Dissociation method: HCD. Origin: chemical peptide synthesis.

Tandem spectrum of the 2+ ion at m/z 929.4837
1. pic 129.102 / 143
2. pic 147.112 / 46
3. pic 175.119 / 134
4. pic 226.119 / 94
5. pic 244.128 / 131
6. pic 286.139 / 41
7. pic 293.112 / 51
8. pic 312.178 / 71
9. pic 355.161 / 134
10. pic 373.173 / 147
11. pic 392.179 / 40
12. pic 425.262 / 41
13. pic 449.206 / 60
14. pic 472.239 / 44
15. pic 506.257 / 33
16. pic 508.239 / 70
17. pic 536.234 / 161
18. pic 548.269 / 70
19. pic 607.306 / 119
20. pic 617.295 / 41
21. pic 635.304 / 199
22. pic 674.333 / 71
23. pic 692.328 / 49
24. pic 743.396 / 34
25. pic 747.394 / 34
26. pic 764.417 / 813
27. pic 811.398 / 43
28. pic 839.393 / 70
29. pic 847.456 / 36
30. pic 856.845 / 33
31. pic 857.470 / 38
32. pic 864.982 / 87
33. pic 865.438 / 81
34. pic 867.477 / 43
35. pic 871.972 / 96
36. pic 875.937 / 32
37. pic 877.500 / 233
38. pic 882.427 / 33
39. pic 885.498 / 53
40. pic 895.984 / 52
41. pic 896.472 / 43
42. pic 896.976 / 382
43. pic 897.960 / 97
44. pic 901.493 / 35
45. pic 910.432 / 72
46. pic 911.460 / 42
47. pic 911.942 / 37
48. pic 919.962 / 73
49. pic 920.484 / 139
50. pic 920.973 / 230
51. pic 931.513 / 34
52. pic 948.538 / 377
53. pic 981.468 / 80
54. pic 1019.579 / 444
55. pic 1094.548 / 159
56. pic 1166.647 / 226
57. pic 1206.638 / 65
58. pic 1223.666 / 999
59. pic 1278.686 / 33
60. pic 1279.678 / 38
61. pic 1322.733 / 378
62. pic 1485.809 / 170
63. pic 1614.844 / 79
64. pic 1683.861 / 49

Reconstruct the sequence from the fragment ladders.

The precursor's neutral mass is 1856.953 Da, given m/z 929.4837 and charge 2+.

y ions: C-terminus first, starting mass water plus a proton (19.018):
y1 175.119: +156.101 = R
y2 312.178: +137.059 = H
y3 425.262: +113.084 = L/I
y 764.417: +339.155 = residues not identified by this step
y 877.500: +113.083 = L/I
y 948.538: +71.038 = A
y 1019.579: +71.041 = A
y 1166.647: +147.068 = F
y 1223.666: +57.019 = G
y 1322.733: +99.067 = V
y 1485.809: +163.076 = Y
y 1614.844: +129.035 = E
Subtract the last y ion from the whole peptide (MH+): 243.12 = a gap consistent with D + K, or G + W, or R + S

The b ions, taken from the N-terminus, build up from a proton (1.007):
b2 244.128: +243.121 = a gap consistent with D + K, or G + W, or R + S
b3 373.173: +129.045 = E
b4 536.234: +163.061 = Y
b5 635.304: +99.070 = V
b6 692.328: +57.024 = G
b7 839.393: +147.065 = F
b8 910.432: +71.039 = A
b9 981.468: +71.036 = A
b10 1094.548: +113.080 = L/I
b 1683.861: +589.313 = residues not identified by this step
Mass difference, last b ion to MH+ minus H2O: 156.09 = R

The steps fix [243.121]EYVGFAAL[339.155]LHR, where a mass stands for residues that they leave open. Read L as L or I.

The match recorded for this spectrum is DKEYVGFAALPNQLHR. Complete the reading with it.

243.121: DK, 243.122 by calculation
339.155: PNQ, 339.154 by calculation
Total: 1856.953 Da calculated, 1856.953 Da from the precursor.

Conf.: 99%
Ions assigned: y11+ = 1223.666; y6+ = 764.417; y9+ = 1019.579; y12+ = 1322.733; y8+ = 948.538; y7+ = 877.500; parent-NH3++ = 920.973; y10+ = 1166.647; b5+ = 635.304; y13+ = 1485.809; b4+ = 536.234; b10+ = 1094.548; b3+ = 373.173; parent-H2O++ = 920.484; b3-H2O+ = 355.161; y1+ = 175.119; b2+ = 244.128; a5+ = 607.306; y15++ = 871.972; b2-H2O+ = 226.119; b9+ = 981.468; y14+ = 1614.844; b8+ = 910.432; y2+ = 312.178; a4+ = 508.239; b7+ = 839.393; y11-NH3+ = 1206.638; internal-EYVG = 449.206; internal-EY = 293.112; b15+ = 1683.861; b6+ = 692.328; a7+ = 811.398; b5-H2O+ = 617.295; y3+ = 425.262; internal-EYV = 392.179; y6-NH3+ = 747.394; y13++ = 743.396; y8-NH3+ = 931.513